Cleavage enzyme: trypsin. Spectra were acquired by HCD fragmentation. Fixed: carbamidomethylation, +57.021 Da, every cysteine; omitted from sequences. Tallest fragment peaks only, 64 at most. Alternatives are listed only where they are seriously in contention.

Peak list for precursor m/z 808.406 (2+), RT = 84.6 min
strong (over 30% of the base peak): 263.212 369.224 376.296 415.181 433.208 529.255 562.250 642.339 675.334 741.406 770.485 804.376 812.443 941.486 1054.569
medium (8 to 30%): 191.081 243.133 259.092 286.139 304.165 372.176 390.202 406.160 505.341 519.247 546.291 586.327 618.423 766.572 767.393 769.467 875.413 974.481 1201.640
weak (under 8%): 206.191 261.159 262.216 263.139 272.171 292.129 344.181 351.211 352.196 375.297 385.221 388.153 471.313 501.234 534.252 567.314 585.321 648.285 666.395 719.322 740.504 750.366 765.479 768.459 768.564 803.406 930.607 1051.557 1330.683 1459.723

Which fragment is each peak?
243.133: int(LE), 259.092: int(EE), 261.159: int(FL), 272.171: y2, 286.139: b2, 351.211: y3-18, 352.196: y3-17, 369.224: y3, 388.153: int(EEF-18), 390.202: int(EFL), 406.160: int(EEF), 415.181: b3, 519.247: int(EEFL), 529.255: y4, 534.252: a4, 562.250: b4, 642.339: y5, 675.334: b5, 741.406: y6, 804.376: b6, 812.443: y7, 875.413: b7, 941.486: y8, 974.481: b8, 1054.569: y9, 1201.640: y10, 1330.683: y11, 1459.723: y12

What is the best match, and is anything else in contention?
- (carb)-IEEFLEAVLCPPR [99%]

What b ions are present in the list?
b2, b3, b4, b5, b6, b7 and b8.

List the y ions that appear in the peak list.
y2, y3, y4, y5, y6, y7, y8, y9, y10, y11 and y12.

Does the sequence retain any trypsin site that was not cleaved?
Missed cleavages: none.